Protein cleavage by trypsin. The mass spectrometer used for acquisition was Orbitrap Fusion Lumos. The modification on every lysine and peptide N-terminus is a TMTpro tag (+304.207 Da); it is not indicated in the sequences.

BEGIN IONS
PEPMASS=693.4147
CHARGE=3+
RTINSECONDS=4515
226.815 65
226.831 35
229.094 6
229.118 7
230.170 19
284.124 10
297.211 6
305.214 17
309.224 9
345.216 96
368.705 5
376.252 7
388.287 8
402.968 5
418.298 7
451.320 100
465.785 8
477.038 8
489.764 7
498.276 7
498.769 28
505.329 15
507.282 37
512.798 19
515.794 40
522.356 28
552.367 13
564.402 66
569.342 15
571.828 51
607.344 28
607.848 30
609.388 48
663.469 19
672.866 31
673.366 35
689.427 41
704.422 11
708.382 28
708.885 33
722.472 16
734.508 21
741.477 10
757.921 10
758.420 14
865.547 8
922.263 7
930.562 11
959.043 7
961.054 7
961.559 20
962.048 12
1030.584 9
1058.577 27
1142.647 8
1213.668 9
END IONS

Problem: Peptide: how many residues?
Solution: Residues: 14.

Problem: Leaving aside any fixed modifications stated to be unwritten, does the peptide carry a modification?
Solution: Yes, as follows: deamidation on N3.

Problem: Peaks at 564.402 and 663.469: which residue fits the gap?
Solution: With a residue mass of 99.068, valine (V) matches the gap of 99.067.

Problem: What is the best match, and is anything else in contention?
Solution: RIN[Deamidated]GIAPDAMAVLK (confidence 0.98)

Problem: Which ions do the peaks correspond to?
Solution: 451.320 (y1+), 345.216 (b3++), 564.402 (y2+), 571.828 (b8++), 689.427 (b3+), 673.366 (b10++ 13C), 708.885 (b11++ 13C), 672.866 (b10++), 607.848 (b9++ 13C), 708.382 (b11++), 607.344 (b9++), 734.508 (y4+), 663.469 (y3+), 305.214 (cleaved tag), 758.420 (b12++ 13C), 930.562 (b6+), 284.124 (internal APD), 757.921 (b12++), 1213.668 (b9+), 1142.647 (b8+), 465.785 (b6++), 865.547 (y5+), 229.118 (internal IN[Deamidated])

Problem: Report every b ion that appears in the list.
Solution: b3, b6, b8, b9, b10, b11 and b12.

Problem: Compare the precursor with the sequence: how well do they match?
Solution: +0.4 ppm, based on a calculated m/z of 693.4144.